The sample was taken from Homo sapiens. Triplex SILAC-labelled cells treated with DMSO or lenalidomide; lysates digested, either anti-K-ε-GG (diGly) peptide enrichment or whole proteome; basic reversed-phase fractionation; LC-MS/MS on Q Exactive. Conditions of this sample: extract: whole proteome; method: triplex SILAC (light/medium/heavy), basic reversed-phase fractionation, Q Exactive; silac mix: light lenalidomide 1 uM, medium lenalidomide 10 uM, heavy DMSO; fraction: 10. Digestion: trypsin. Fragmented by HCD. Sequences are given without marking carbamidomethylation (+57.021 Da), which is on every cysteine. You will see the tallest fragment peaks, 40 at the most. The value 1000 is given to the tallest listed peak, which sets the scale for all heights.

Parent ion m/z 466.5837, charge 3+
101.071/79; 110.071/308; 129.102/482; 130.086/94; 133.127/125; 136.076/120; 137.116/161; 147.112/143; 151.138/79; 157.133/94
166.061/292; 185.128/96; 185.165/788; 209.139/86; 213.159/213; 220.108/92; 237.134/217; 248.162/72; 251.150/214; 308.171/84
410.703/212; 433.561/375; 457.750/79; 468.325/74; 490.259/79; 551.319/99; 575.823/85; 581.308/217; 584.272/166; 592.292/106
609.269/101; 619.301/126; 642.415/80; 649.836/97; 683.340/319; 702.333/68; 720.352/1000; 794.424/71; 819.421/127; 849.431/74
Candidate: VHALQEKDTQTK
How sure: confident
Mods: none | Chemical formula: C59H100N18O21 | Calculated mass: 1396.7310 Da | Precursor error: -1.3 ppm | Intensity explained: 33% | Protein: Vacuolar protein sorting-associated protein 11 homolog (VPS11, Q9H270) | Location: 349-360 | Species: Homo sapiens | Observed mass: 1396.729 Da
Fragment assignments: y1-H2O (129.102), y11³⁺ (433.561), immonium H (110.071), b2 (237.134), y10²⁺ (581.308), y1 (147.112), y5 (592.292), y11²⁺ (649.836), y1-NH3 (130.086), a2 (209.139), b3 (308.171), immonium Q (101.071), y7 (849.431), y2 (248.162)